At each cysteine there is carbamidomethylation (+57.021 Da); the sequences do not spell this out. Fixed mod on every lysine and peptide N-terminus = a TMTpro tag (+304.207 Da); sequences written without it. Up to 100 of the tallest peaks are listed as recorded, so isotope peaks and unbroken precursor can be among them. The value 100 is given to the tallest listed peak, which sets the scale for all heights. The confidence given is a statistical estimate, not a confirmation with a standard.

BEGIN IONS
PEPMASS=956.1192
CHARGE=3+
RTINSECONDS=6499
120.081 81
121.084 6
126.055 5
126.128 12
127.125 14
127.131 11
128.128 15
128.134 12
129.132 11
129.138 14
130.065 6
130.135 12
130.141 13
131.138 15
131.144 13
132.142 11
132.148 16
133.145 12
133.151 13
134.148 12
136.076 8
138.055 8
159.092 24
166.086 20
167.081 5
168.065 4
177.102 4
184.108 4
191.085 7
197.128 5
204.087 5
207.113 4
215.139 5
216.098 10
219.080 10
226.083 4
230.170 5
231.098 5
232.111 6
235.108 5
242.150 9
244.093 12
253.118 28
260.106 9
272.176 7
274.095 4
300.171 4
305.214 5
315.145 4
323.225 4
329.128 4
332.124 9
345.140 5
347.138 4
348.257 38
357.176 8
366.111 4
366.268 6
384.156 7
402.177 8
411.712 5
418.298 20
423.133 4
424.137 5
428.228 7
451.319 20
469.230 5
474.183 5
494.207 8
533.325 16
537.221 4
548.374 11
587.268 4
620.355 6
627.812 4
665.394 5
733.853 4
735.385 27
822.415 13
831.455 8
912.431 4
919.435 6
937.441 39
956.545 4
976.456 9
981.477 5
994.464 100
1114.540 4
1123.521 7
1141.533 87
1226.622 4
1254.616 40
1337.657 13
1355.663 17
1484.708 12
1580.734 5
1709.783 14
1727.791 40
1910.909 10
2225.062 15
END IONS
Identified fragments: 994.464: b7; 1141.533: b8; 120.081: Imm-F; 1727.791: b13; 1254.616: b9; 937.441: b6; 253.118: y2; 735.385: b4; 159.092: Imm-W; 166.086: y1; 418.298: b1; 1355.663: b10; 132.148: reporter ion; 533.325: b2; 128.128: reporter ion; 131.138: reporter ion; 1709.783: b13-H2O; 129.138: reporter ion; 127.125: reporter ion; 822.415: b5; 133.151: reporter ion; 1337.657: b10-H2O; 130.141: reporter ion; 131.144: reporter ion; 244.093: internal EN; 133.145: reporter ion; 130.135: reporter ion; 134.148: reporter ion; 126.128: reporter ion; 1484.708: b11; 128.134: reporter ion; 127.131: reporter ion; 132.142: reporter ion; 129.132: reporter ion; 216.098: internal SQ; 219.080: internal MS; 260.106: internal QM; 976.456: b7-H2O; 242.150: internal IQ; 402.177: internal SQW; 494.207: y4-H2O; 357.176: internal NEL; 191.085: internal MS-CO; 428.228: internal QWI; 384.156: y3; 272.176: internal WI-CO; 1123.521: b8-H2O; 232.111: internal QM-CO; 919.435: b6-H2O; 620.355: b3; 121.084: Imm-F M+1; 474.183: internal TENE; 1580.734: b12-H2O; 305.214: intact tag; 197.128: internal LT-H2O; 231.098: internal TE; 235.108: y2-H2O; 215.139: internal LT; 345.140: internal TEN; 347.138: internal QMS; 300.171: internal WI; 315.145: internal QW; 329.128: internal QMS-H2O; 1226.622: a9; 226.083: internal EN-H2O
Candidate sequences: {"IDSDSDGFLTENELSQWIQMSF": "99%"}
Modified residues: only the fixed ones; Formula: C120[13C]7H189N27[15N]2O44S; Error: +0.6 ppm; Share of listed intensity explained: 80%; Protein match: Reticulocalbin-2 (Rcn2, Q62703); Precursor neutral mass: 2865.336 Da; Termini: one end was not made by the enzyme; Order not fixed by the main ion series: N12-E13, L14-Q19

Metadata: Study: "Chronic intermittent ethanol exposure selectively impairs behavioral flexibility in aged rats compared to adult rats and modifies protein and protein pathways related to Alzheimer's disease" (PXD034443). Biological source: Rattus norvegicus. Sample details: material: hippocampus; time: young adult (8 weeks old at start); tmt mix: ethanol gavage and water gavage rats; fraction: 22. Enzymatic digestion was performed using trypsin. Run on Q Exactive HF.